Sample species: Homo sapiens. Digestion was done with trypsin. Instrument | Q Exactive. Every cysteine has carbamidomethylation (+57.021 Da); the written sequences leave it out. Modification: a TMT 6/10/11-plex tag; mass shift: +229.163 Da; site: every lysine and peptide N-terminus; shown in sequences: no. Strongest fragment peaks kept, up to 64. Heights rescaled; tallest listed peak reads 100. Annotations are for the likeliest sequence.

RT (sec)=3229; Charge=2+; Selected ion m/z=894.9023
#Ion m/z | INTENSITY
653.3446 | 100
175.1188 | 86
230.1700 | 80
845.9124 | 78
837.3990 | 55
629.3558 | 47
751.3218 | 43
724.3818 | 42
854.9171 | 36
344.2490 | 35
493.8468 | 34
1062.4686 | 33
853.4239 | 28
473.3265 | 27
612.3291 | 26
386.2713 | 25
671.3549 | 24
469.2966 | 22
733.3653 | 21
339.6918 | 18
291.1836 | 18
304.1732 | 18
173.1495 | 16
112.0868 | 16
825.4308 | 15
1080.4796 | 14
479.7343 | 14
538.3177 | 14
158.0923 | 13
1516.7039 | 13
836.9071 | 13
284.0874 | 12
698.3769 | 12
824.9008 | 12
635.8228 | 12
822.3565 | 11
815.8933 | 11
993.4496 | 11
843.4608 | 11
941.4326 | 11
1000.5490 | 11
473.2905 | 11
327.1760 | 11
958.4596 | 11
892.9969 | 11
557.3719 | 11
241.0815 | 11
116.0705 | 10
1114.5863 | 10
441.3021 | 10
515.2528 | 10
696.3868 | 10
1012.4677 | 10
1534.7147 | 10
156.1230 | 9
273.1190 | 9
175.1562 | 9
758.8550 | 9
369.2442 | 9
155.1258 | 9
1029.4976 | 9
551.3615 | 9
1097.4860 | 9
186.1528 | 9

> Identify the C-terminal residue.
Residue: arginine (R).

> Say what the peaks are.
immonium R-NH3 = 112.0868 | y1-NH3 = 158.0923 | y1 = 175.1188 | intact tag = 230.1700 | y2-NH3 = 273.1190 | b1 = 386.2713 | b6-H3PO4 2+ = 479.7343 | b7-H3PO4 2+ = 515.2528 | b3-NH3 = 612.3291 | b3 = 629.3558 | b9-H3PO4 2+ = 635.8228 | b4-H3PO4 = 698.3769 | y6 = 733.3653 | b11-H3PO4 2+ = 758.8550 | precursor-H3PO4 2+ = 845.9124 | b6-H3PO4 = 958.4596 | y8 = 993.4496 | b7-H3PO4 = 1029.4976 | y9-H3PO4 = 1062.4686 | b11-H3PO4 = 1516.7039

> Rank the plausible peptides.
RQDS(ph)MEALQMDR (prob. 99%)